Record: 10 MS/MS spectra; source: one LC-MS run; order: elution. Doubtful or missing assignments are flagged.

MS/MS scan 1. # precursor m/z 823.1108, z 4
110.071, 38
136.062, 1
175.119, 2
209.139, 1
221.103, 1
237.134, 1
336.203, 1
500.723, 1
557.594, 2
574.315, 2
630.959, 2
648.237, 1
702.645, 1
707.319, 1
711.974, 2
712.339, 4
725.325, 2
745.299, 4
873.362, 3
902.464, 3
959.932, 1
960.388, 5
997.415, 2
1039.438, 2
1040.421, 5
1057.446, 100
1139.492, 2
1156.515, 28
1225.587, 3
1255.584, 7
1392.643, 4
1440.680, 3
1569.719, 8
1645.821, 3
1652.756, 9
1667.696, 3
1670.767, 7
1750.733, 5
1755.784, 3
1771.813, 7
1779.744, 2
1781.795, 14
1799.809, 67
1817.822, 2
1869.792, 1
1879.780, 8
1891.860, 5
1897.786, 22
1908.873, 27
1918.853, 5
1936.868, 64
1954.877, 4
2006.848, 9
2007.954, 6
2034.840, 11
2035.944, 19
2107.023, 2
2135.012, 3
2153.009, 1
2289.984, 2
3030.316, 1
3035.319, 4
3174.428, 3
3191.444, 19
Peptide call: [TMTpro]-AES[Phospho]GRN[Deamidated]HGESQETEHVVPSQSEC[Carbamidomethyl]HGR [highly likely]
Formula: C122[13C]7H203N42[15N]2O53PS
Calculated monoisotopic mass: 3288.4176 Da
Error: -1.1 ppm
Bonds covered: 10 of 25
Matched peaks: Imm-H at 110.071, y(1) at 175.119, int HV-CO at 209.139, int HV at 237.134, int HVV at 336.203, b(6)++ at 500.723, b(3)-H3PO4 at 574.315, b(16)+++ at 711.974, y(6) at 745.299, y(7) at 873.362, b(6)-H3PO4 at 902.464, y(8) at 960.388, y(9)-H2O at 1039.438, y(9)-NH3 at 1040.421, y(9) at 1057.446, y(10)-NH3 at 1139.492, y(10) at 1156.515, b(9)-H3PO4 at 1225.587, y(11) at 1255.584, y(12) at 1392.643, b(11)-H3PO4 at 1440.680, b(12)-H3PO4 at 1569.719, b(12) at 1667.696, b(13)-H3PO4 at 1670.767, b(13)-H2O at 1750.733, b(14)-H3PO4 at 1799.809, a(14) at 1869.792, b(14)-H2O at 1879.780, b(14) at 1897.786, b(15)-H3PO4 at 1936.868, a(15) at 2006.848, b(15) at 2034.840, b(16)-H3PO4 at 2035.944, b(17)-H3PO4 at 2135.012, y(20) at 2289.984

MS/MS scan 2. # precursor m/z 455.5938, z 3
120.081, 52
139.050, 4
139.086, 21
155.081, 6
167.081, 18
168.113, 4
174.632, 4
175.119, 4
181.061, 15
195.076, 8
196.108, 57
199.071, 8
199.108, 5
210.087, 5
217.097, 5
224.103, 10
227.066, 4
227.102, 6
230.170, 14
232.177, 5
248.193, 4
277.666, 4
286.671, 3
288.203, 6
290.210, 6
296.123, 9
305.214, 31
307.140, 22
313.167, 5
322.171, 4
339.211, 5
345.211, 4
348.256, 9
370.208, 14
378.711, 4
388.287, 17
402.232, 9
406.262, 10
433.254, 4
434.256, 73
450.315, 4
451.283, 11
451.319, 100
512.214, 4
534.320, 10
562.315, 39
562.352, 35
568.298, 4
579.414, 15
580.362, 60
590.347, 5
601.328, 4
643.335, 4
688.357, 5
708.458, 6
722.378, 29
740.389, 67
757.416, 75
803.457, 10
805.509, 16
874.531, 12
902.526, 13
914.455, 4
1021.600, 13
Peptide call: [TMTpro]-EQGS[Dehydrated]PEK[TMTpro] [more likely than not]
Matched peaks: int GS[Dehydrated]P at 224.103, int S[Dehydrated]PE at 296.123, tag ion at 305.214, y(3)++ at 339.211, y(5)++ at 402.232, a(1) at 406.262, b(1) at 434.256, y(1) at 451.319, a(2) at 534.320, b(2) at 562.315, y(2)-H2O at 562.352, y(2) at 580.362, b(3)-H2O at 601.328, b(4) at 688.357, y(5) at 803.457, b(6) at 914.455

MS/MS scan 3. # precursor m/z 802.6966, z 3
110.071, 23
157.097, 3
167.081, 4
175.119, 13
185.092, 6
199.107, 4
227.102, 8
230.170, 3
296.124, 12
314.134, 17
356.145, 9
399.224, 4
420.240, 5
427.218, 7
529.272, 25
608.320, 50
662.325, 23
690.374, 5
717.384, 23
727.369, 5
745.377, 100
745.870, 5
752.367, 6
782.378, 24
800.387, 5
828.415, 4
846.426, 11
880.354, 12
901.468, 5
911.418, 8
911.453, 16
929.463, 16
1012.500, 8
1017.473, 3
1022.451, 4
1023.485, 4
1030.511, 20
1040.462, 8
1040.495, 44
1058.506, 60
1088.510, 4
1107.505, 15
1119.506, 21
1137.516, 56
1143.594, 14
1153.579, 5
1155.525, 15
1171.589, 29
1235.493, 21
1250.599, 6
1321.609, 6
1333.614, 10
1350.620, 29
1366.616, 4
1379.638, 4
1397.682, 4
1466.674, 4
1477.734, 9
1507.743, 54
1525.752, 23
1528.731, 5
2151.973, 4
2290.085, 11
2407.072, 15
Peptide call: [TMTpro]-TSDHPSELPEEPSS[Phospho]PQER [highly likely]; [TMTpro]-TSDHPSELPEEPS[Phospho]SPQER [less likely]
The fragments leave the site open.
Formula: C91[13C]7H154N25[15N]2O41P
Calculated monoisotopic mass: 2405.0709 Da
Error: -1.2 ppm
Bonds covered: 9 of 17
Matched peaks for the first candidate: Imm-H at 110.071, int PS-CO at 157.097, int PS-H2O at 167.081, y(1) at 175.119, int PS at 185.092, int PE-CO at 199.107, int PE at 227.102, int PSE-H2O at 296.124, int PSE at 314.134, int PEE at 356.145, int PSEL at 427.218, y(4) at 529.272, b(3) at 608.320, a(4) at 717.384, b(4)-H2O at 727.369, b(4) at 745.377, y(7)-H3PO4 at 782.378, y(7) at 880.354, a(6) at 901.468, y(8)-H3PO4 at 911.418, b(6)-H2O at 911.453, b(6) at 929.463, a(7) at 1030.511, y(9)-H3PO4 at 1040.462, b(7)-H2O at 1040.495, b(7) at 1058.506, y(10)-H3PO4 at 1137.516, a(8) at 1143.594, b(8)-H2O at 1153.579, b(8) at 1171.589, y(10) at 1235.493, y(11)-H3PO4 at 1250.599, y(12)-H3PO4 at 1379.638, b(10) at 1397.682, y(13)-H3PO4 at 1466.674

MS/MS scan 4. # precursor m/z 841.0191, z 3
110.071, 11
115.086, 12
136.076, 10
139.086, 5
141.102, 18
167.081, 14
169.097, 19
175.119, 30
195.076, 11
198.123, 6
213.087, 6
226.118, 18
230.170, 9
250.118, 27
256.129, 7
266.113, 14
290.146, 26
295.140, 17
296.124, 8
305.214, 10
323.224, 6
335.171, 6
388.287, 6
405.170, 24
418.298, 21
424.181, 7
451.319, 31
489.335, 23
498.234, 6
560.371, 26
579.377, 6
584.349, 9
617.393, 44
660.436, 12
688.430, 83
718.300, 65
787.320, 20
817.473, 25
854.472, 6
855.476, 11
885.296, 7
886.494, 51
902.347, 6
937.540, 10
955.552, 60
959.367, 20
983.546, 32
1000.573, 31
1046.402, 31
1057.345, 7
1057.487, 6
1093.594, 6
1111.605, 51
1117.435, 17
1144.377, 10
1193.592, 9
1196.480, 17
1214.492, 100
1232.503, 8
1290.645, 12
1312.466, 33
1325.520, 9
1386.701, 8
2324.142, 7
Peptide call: [TMTpro]-LAAGAES[Phospho]PQPASGN[Deamidated]S[Phospho]PSEDDR [highly likely]
Formula: C90[13C]7H156N26[15N]2O46P2
Calculated monoisotopic mass: 2520.0379 Da
Error: -1.0 ppm
Bonds covered: 14 of 20
Matched peaks: int PA-CO at 141.102, int PA at 169.097, y(1) at 175.119, int PQ-CO at 198.123, int PQ at 226.118, int PAS at 256.129, y(2) at 290.146, tag ion at 305.214, y(3) at 405.170, b(1) at 418.298, b(2) at 489.335, b(3) at 560.371, b(4) at 617.393, a(5) at 660.436, b(5) at 688.430, y(6) at 718.300, y(7)-H3PO4 at 787.320, b(6) at 817.473, y(7) at 885.296, b(7)-H3PO4 at 886.494, y(8)-H3PO4 at 902.347, y(9)-H3PO4 at 959.367, b(8)-H3PO4 at 983.546, y(10)-H3PO4 at 1046.402, y(9) at 1057.345, b(9)-H3PO4 at 1111.605, y(11)-H3PO4 at 1117.435, y(10) at 1144.377, y(12)-H3PO4 at 1214.492, y(12) at 1312.466

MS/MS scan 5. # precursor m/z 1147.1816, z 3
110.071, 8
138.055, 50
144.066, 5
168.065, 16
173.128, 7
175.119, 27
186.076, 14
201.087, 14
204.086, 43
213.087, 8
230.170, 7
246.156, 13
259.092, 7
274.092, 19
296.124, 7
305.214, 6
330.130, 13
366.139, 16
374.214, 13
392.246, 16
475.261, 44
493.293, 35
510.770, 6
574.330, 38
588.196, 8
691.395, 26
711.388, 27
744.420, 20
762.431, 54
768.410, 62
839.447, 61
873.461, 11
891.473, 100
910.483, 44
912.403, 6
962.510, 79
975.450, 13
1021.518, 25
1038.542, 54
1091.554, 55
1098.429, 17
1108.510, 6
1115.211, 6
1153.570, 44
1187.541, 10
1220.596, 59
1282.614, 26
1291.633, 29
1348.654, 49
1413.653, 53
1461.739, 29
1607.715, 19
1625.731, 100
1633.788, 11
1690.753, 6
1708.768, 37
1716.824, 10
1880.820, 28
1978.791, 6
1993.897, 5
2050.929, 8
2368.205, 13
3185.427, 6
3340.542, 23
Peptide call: [TMTpro]-STPTAEAEEAGIGDT[Phospho]PN[Deamidated]MEDQAAGHVTQAR [highly likely]
Formula: C131[13C]7H221N38[15N]2O58PS
Calculated monoisotopic mass: 3438.5207 Da
Error: +0.7 ppm
Bonds covered: 26 of 29
Matched peaks: Imm-H at 110.071, y(1) at 175.119, int AE at 201.087, int PN[Deamidated] at 213.087, y(2) at 246.156, int EE at 259.092, tag ion at 305.214, int EAE at 330.130, y(3) at 374.214, b(1) at 392.246, y(4) at 475.261, b(2) at 493.293, y(10)-H2O++ at 510.770, y(5) at 574.330, int PN[Deamidated]MED at 588.196, b(4) at 691.395, y(6) at 711.388, b(5)-H2O at 744.420, b(5) at 762.431, y(7) at 768.410, y(8) at 839.447, b(6)-H2O at 873.461, b(6) at 891.473, y(9) at 910.483, y(17)-H3PO4++ at 912.403, b(7) at 962.510, y(10)-NH3 at 1021.518, y(10) at 1038.542, b(8) at 1091.554, y(11) at 1153.570, b(9) at 1220.596, y(12) at 1282.614, b(10) at 1291.633, b(11) at 1348.654, y(13) at 1413.653, b(12) at 1461.739, y(15)-H2O at 1607.715, y(15) at 1625.731, b(14) at 1633.788, y(16)-H3PO4 at 1708.768, b(15)-H3PO4 at 1716.824, y(18)-H3PO4 at 1880.820, y(18) at 1978.791, y(19)-H3PO4 at 1993.897, y(20)-H3PO4 at 2050.929

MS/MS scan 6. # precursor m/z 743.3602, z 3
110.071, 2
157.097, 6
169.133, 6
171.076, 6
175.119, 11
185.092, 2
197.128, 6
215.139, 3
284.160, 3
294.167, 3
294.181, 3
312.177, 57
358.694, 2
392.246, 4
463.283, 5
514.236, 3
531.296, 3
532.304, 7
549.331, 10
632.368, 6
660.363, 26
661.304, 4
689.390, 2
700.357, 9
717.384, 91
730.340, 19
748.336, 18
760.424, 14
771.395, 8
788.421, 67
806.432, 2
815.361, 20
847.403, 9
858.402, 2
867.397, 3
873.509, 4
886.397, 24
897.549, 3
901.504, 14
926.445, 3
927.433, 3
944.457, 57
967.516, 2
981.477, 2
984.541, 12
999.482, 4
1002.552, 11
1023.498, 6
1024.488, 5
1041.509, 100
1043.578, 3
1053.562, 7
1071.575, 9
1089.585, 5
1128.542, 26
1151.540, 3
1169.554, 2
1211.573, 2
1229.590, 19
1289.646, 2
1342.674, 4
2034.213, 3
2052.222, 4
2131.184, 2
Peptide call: [TMTpro]-SAS[Phospho]QGALTSPPVSFSN[Deamidated]HR [highly likely]
Formula: C86[13C]7H148N25[15N]2O34P
Calculated monoisotopic mass: 2227.0595 Da
Error: -0.3 ppm
Bonds covered: 14 of 17
Matched peaks: Imm-H at 110.071, int SP-CO at 157.097, int PV-CO at 169.133, y(1) at 175.119, int SP at 185.092, int PV at 197.128, int LT at 215.139, int PVS at 284.160, y(2)-H2O at 294.167, int PPV at 294.181, y(2) at 312.177, b(1) at 392.246, b(2) at 463.283, y(4) at 514.236, b(3)-H3PO4 at 532.304, b(4)-H3PO4 at 660.363, y(5) at 661.304, b(5)-H3PO4 at 717.384, y(6) at 748.336, b(6)-H3PO4 at 788.421, b(5) at 815.361, y(7) at 847.403, a(6) at 858.402, b(6) at 886.397, b(7)-H3PO4 at 901.504, y(8)-H2O at 926.445, y(8)-NH3 at 927.433, y(8) at 944.457, b(7)-H2O at 981.477, b(7) at 999.482, b(8)-H3PO4 at 1002.552, y(9)-H2O at 1023.498, y(9)-NH3 at 1024.488, y(9) at 1041.509, b(9)-H3PO4 at 1089.585, y(10) at 1128.542, b(9)-H2O at 1169.554, y(11)-H2O at 1211.573, y(11) at 1229.590, y(12) at 1342.674

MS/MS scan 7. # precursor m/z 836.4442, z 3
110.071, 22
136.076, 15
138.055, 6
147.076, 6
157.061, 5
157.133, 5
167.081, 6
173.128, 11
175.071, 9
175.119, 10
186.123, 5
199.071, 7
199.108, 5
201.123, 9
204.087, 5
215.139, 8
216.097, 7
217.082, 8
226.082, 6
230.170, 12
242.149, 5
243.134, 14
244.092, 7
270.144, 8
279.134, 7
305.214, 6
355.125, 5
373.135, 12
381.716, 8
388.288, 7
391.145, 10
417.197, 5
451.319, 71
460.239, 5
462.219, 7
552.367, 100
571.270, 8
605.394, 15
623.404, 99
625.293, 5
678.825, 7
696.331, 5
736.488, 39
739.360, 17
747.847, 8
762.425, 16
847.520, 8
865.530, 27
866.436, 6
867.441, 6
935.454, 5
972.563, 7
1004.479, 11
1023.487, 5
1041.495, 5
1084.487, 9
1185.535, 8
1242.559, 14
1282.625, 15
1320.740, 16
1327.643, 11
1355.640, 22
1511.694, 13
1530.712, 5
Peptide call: SSSEVGALSHETGLSSLEIATK[TMTpro] [almost certain]
Formula: C100[13C]7H180N26[15N]2O40
Calculated monoisotopic mass: 2506.3087 Da
Error: +0.8 ppm
Bonds covered: 11 of 21
Matched peaks: Imm-H at 110.071, a(2) at 147.076, b(2)-H2O at 157.061, int LS-CO at 173.128, b(2) at 175.071, int SE-H2O at 199.071, int LS at 201.123, int LE-CO at 215.139, int SE at 217.082, int GAL at 242.149, int LE at 243.134, b(3)-H2O at 244.092, tag ion at 305.214, b(4)-H2O at 373.135, b(4) at 391.145, int SSLE at 417.197, y(1) at 451.319, y(2) at 552.367, y(3)-H2O at 605.394, y(3) at 623.404, y(4) at 736.488, y(5)-H2O at 847.520, y(5) at 865.530, b(11) at 1084.487, b(12) at 1185.535, b(13) at 1242.559, a(14) at 1327.643, b(14) at 1355.640, b(16)-H2O at 1511.694

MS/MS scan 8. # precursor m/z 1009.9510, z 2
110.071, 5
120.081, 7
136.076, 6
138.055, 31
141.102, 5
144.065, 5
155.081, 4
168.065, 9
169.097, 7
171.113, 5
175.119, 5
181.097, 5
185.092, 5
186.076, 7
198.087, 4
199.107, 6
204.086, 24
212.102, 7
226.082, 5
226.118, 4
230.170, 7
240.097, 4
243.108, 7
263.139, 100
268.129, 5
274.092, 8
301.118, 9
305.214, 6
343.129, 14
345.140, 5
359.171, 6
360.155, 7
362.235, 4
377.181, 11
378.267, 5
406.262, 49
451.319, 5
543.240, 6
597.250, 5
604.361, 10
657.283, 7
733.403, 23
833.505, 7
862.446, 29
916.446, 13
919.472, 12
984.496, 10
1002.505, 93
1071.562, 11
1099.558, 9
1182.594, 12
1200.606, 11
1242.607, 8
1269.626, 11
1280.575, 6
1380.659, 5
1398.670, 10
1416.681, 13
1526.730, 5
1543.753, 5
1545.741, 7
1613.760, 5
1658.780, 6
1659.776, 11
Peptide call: [TMTpro]-TPTEEGT[Phospho]PTSEQNPF [almost certain]
Formula: C77[13C]7H129N18[15N]2O35P
Calculated monoisotopic mass: 2017.8842 Da
Error: +1.6 ppm
Bonds covered: 7 of 14
Matched peaks: Imm-F at 120.081, int PT-CO at 171.113, int PT-H2O at 181.097, int PT at 199.107, int NP at 212.102, int QN at 243.108, y(2) at 263.139, tag ion at 305.214, int SEQ at 345.140, y(3)-H2O at 359.171, y(3)-NH3 at 360.155, y(3) at 377.181, a(1) at 378.267, b(1) at 406.262, int PTSEQ at 543.240, b(3) at 604.361, int PTSEQN at 657.283, b(4) at 733.403, b(5) at 862.446, b(6) at 919.472, b(7)-H3PO4 at 1002.505, b(8)-H3PO4 at 1099.558, b(9)-H3PO4 at 1200.606, b(9)-H2O at 1280.575, b(11)-H3PO4 at 1416.681, b(13)-H3PO4 at 1658.780, b(13)-H3PO4 13C at 1659.776

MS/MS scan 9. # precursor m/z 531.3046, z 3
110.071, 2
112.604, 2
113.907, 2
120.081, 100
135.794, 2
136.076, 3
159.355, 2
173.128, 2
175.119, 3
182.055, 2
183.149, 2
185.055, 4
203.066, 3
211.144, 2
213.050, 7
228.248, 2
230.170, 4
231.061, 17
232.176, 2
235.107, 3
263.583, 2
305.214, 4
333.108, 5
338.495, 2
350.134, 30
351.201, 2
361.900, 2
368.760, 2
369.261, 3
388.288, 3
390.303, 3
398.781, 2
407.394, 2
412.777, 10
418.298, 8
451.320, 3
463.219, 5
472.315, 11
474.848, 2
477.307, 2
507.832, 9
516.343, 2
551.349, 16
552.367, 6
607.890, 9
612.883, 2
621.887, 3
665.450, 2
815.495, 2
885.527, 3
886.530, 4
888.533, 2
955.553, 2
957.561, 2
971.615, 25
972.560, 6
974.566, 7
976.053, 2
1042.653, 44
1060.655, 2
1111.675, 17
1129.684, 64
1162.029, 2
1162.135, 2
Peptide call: [TMTpro]-K[TMTpro]SFASLFS[Dehydrated]D [more likely than not]; [TMTpro]-K[TMTpro]SFASLFSD[Dehydrated] [less likely]
The fragments leave the site open.
Matched peaks for the first candidate: Imm-F at 120.081, y(2)-H2O at 185.055, y(2) at 203.066, int SF at 235.107, tag ion at 305.214, y(3) at 350.134, b(1)++ at 369.261, b(2)++ at 412.777, y(4) at 463.219, b(3)-H2O++ at 477.307, b(6)-H2O++ at 612.883, b(6)++ at 621.887, b(3) at 971.615, b(4) at 1042.653, b(5)-H2O at 1111.675, b(5) at 1129.684

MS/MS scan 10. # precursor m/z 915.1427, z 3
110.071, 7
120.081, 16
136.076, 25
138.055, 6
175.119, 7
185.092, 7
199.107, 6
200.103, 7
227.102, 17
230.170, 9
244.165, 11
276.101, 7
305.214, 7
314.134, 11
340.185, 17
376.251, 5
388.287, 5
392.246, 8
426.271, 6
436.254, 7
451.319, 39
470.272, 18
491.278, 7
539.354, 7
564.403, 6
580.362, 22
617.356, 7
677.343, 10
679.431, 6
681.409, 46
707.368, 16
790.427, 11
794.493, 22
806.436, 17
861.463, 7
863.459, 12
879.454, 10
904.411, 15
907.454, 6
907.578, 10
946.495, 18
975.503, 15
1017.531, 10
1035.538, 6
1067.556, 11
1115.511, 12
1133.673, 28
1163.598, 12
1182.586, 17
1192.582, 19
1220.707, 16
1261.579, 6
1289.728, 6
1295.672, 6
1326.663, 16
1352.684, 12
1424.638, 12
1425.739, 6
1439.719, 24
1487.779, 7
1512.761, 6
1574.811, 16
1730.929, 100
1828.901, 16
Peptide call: [TMTpro]-AN[Deamidated]SFVGTAQY[Phospho]VSPELLTEK[TMTpro] [highly likely]
Formula: C108[13C]14H194N23[15N]4O41P
Calculated monoisotopic mass: 2742.4014 Da
Error: +1.8 ppm
Bonds covered: 10 of 18
Matched peaks: Imm-F at 120.081, Imm-Y at 136.076, tag ion at 305.214, int SPE at 314.134, int PEL at 340.185, b(1) at 376.251, y(1) at 451.319, b(2) at 491.278, y(2) at 580.362, y(3) at 681.409, b(4)-H2O at 707.368, y(4) at 794.493, b(5)-H2O at 806.436, b(6)-H2O at 863.459, y(5) at 907.578, b(8)-H2O at 1035.538, y(7) at 1133.673, b(9)-H2O at 1163.598, y(8) at 1220.707, b(10) at 1424.638

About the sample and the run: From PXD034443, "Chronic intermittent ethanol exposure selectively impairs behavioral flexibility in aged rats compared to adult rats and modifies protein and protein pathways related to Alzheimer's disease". The sample was sourced from Rattus norvegicus. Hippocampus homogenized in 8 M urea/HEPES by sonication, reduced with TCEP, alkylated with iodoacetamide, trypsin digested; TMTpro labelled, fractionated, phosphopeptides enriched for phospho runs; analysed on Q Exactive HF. Experimental condition: material: hippocampus; time: young adult (8 weeks old at start); extract: phosphopeptide enrichment; tmt mix: ethanol gavage and water gavage rats; fraction: 3. The proteins had been digested by trypsin. Acquisition instrument: Q Exactive HF.